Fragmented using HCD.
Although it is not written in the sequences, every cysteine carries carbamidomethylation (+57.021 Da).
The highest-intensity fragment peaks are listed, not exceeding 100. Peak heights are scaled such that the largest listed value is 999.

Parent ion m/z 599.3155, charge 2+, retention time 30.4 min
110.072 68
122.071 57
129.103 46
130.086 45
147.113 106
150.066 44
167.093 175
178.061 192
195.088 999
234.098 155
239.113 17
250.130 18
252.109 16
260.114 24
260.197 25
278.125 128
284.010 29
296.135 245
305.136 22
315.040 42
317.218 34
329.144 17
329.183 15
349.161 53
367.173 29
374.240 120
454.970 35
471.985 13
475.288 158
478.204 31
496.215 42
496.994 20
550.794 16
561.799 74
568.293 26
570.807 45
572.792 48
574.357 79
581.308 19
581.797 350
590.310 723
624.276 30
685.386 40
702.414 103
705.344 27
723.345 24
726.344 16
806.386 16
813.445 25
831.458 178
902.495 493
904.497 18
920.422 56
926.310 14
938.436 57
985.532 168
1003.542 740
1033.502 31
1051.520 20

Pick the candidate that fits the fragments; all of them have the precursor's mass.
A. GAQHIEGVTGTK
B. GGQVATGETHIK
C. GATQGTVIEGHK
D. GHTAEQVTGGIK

D, that is, GHTAEQVTGGIK.

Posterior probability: 0.99
Assignments: 147.11 (y1) | 260.20 (y2) | 317.22 (y3) | 374.24 (y4) | 475.29 (y5) | 574.36 (y6) | 702.41 (y7) | 831.46 (y8) | 902.50 (y9) | 1003.54 (y10) | 570.81 (y11++) | 195.09 (b2) | 296.14 (b3) | 367.17 (b4) | 496.22 (b5) | 624.28 (b6) | 723.35 (b7) | 938.44 (b10) | 1051.52 (b11) | 129.10 (y1-H2O) | 130.09 (y1-NH3) | 685.39 (y7-NH3) | 813.45 (y8-H2O) | 985.53 (y10-H2O) | 561.80 (y11-H2O++) | 278.13 (b3-H2O) | 349.16 (b4-H2O) | 478.20 (b5-H2O) | 806.39 (b8-H2O) | 920.42 (b10-H2O) | 1033.50 (b11-H2O) | 167.09 (a2) | 590.31 (precursor-H2O++) | 239.11 (int. HT) | 329.14 (int. AEQ) | 329.18 (int. QVT) | 110.07 (immonium H)